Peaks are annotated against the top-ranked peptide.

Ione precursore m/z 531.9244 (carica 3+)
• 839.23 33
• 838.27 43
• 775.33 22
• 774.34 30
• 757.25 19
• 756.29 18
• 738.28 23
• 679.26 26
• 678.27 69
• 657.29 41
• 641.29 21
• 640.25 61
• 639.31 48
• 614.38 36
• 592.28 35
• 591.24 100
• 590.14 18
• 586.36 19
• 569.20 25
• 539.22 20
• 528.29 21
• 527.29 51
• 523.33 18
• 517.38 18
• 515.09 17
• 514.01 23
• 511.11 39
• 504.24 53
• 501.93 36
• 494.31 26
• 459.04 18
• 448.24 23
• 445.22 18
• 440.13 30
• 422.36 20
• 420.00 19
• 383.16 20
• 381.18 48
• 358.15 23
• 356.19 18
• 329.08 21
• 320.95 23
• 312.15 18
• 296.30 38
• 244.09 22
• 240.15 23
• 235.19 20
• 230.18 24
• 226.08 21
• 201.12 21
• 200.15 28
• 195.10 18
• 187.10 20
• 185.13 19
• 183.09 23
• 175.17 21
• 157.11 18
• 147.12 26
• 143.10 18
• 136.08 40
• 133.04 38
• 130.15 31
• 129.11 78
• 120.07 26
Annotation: 147.12 is y1 +K, 381.18 is y3 +M[Oxidation]S, 494.31 is y4 +I, 591.24 is y5 +P, 296.30 is y5++, 678.27 is y6 +S, 838.27 is y7 +C[Carbamidomethyl], 586.36 is b5, 657.29 is b6 +A, 329.08 is b6++, 756.29 is b7 +V, 440.13 is b4-NH3, 639.31 is b6-H2O, 640.25 is b6-NH3, 738.28 is b7-H2O, 358.15 is a3, 129.11 is b2++ or y1-H2O, 569.20 is y10++ or b5-NH3, 592.28 is y5 iso1, 641.29 is b6-NH3 iso1, 679.26 is y6 iso1
Sequences that fit:
1. QKEAEAVC[Carbamidomethyl]SPIM[Oxidation]SK (0.99)
Theoretical neutral mass: 1592.7538 Da
Bond coverage: 8 of 13
Measured neutral mass: 1592.751 Da

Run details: Derived from Plasmodium berghei anka. The sample: strain: ANKA. The fragment scans are low resolution (about ±0.5 m/z).